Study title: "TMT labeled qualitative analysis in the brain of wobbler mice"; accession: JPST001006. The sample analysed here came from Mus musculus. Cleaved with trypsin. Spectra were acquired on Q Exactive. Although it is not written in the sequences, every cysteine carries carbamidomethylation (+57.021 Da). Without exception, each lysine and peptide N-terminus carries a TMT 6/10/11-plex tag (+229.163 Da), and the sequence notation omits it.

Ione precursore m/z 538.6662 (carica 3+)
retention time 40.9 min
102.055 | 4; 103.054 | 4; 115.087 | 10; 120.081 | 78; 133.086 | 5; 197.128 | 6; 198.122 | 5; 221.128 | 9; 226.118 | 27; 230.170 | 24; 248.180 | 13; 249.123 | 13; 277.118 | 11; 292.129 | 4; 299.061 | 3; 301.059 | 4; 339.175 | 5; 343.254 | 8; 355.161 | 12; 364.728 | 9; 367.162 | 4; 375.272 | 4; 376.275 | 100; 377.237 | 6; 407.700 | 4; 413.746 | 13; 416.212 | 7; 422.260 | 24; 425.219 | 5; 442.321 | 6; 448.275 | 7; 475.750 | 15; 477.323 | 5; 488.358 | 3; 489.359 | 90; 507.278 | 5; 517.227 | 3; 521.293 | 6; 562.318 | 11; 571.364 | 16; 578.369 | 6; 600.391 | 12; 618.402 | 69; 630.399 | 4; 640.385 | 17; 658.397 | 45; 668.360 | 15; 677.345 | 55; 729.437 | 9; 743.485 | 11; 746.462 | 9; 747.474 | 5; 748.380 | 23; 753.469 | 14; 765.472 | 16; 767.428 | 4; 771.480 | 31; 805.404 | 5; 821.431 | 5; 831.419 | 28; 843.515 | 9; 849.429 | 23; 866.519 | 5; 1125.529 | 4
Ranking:
1) LVESLPQEIK (99%)
Modifications: only the fixed ones; Molecular formula: C68[13C]8H130N14[15N]2O21; Theoretical neutral mass: 1612.9806 Da; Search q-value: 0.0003; Protein: Large ribosomal subunit protein bL12m (Mrpl12, Q9DB15); Organism: Mus musculus
Peak identities: 376.28 is y1 +K, 489.36 is y2 +I, 618.40 is y3 +E, 746.46 is y4 +Q, 843.52 is y5 +P, 422.26 is y5(2+), 343.25 is b1 +L, 442.32 is b2 +V, 571.36 is b3 +E, 658.40 is b4 +S, 771.48 is b5 +L, 600.39 is y3-H2O, 729.44 is y4-NH3, 364.73 is y4-H2O(2+), 413.75 is y5-NH3(2+), 640.39 is b4-H2O, 753.47 is b5-H2O, 630.40 is a4, 743.49 is a5, 198.12 is internal PQ-CO, 226.12 is internal PQ, 355.16 is internal PQE, 102.06 is imm(E), 230.17 is whole tag